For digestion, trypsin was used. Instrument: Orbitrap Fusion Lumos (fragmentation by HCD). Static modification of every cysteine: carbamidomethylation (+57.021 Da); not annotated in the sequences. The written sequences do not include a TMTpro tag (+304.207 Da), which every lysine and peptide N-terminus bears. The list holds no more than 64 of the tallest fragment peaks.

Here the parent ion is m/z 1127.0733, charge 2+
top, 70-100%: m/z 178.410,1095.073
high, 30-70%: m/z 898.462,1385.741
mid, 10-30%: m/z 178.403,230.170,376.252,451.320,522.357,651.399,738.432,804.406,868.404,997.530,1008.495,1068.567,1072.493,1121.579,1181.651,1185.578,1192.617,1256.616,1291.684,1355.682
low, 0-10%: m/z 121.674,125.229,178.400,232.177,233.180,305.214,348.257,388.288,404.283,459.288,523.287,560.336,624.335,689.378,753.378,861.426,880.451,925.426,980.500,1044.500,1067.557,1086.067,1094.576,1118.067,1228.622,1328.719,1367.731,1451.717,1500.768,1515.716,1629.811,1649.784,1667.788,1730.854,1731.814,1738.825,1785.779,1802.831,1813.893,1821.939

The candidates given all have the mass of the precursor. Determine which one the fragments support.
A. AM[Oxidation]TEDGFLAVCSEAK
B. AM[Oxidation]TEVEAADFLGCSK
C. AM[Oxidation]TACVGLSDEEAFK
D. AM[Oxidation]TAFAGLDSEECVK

Option A. For the b and y ions, the match counts are 25 for A, 9 for B, 7 for C and 7 for D.

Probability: 0.99
Annotation: y1 451.320; y2 522.357; y3 651.399; y4 738.432; y5 898.462; y6 997.530; y7 1068.567; y8 1181.651; y9 1328.719; y10 1385.741; y11 1500.768; y12 1629.811; y13 1730.854; b1 376.252; b2 523.287; b3 624.335; b4 753.378; b5 868.404; b6 925.426; b7 1072.493; b8 1185.578; b9 1256.616; b10 1355.682; b11 1515.716; b14 1802.831; y5-H2O 880.451; y6-NH3 980.500; y10-H2O 1367.731; y14-CH4SO 1813.893; b2-CH4SO 459.288; b3-CH4SO 560.336; b4-CH4SO 689.378; b5-CH4SO 804.406; b6-CH4SO 861.426; b7-CH4SO 1008.495; b8-CH4SO 1121.579; b9-CH4SO 1192.617; b10-CH4SO 1291.684; b11-CH4SO 1451.717; b13-CH4SO 1667.788; b14-CH4SO 1738.825; a1 348.257; a7 1044.500; a9 1228.622; p-CH4SO²⁺ 1095.073; p-H2O²⁺ 1118.067; tag ion 305.214